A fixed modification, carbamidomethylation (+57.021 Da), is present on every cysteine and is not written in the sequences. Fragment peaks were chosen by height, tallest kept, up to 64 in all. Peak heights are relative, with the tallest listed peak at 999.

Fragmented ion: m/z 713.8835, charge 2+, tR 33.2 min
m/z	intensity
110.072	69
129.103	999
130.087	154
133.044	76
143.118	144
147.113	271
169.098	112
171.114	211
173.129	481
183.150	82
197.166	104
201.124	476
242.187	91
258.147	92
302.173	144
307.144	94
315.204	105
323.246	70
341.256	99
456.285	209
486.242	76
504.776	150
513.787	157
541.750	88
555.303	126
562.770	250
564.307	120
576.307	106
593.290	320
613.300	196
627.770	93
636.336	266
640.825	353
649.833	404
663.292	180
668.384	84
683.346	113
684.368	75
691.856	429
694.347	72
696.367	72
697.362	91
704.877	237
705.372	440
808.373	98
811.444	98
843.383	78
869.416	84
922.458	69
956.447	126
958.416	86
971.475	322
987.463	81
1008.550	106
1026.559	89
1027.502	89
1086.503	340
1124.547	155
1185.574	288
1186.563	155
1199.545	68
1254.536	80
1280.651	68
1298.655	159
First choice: KLVDCHRELEK
Reliability: 0.99
Other candidates: nothing close
Chemical formula: C60H103N19O19S; Mass error: +8.8 ppm; Cleavages seen: 7 of 10; Measured neutral mass: 1425.752 Da
Assignments: H immonium = 110.072 | y(1)-H2O = 129.103 | y(1)-NH3 = 130.087 | C(cam) immonium = 133.044 | y(1) = 147.113 | b(2) = 242.187 | y(2)-H2O = 258.147 | b(3)-H2O = 323.246 | b(3) = 341.256 | b(4) = 456.285 | y(7)++ = 486.242 | b(9)++ = 576.307 | y(9)++ = 593.290 | b(10)++ = 640.825 | y(10)++ = 649.833 | precursor-H2O++ = 704.877 | precursor-NH3++ = 705.372 | y(6) = 811.444 | y(7) = 971.475 | y(8) = 1086.503 | y(9) = 1185.574 | b(10) = 1280.651 | y(10) = 1298.655

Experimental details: Sample from Homo sapiens. The sample: material: cell line; strain: IOSE397. Peptides were generated by digestion with trypsin. Fragmented by HCD.